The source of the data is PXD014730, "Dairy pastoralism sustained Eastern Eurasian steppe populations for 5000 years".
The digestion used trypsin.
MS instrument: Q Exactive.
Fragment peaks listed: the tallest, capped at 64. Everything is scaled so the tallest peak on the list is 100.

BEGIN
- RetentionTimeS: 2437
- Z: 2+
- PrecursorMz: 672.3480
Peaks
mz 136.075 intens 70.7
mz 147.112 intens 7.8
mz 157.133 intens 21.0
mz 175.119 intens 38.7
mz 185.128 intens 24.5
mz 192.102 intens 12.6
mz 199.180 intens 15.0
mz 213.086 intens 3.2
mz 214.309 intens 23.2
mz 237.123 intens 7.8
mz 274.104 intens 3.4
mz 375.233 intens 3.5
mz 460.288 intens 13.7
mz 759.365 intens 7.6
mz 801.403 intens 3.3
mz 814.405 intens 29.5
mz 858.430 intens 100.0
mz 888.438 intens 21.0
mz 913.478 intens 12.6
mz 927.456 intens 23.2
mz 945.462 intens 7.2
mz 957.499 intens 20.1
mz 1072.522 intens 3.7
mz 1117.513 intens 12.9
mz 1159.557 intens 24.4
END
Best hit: LASDVGEPN(deam)VVSR
ID confidence: confident, 98%
Alternative assignments: nothing close
Mods: deamidation on N9
Cleavages seen: 7 of 12
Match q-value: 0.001
Measured neutral mass: 1342.681 Da
Stretches of unproven order: L1-A2, E7-N9, V10-S12
Explained peaks: 858.430 = y8; 175.119 = y1; 185.128 = b2; 1159.557 = y11; 157.133 = a2; 957.499 = y9; 460.288 = y4; 1072.522 = y10; 274.104 = int(ASD); 801.403 = y7; 213.086 = int(PN(deam))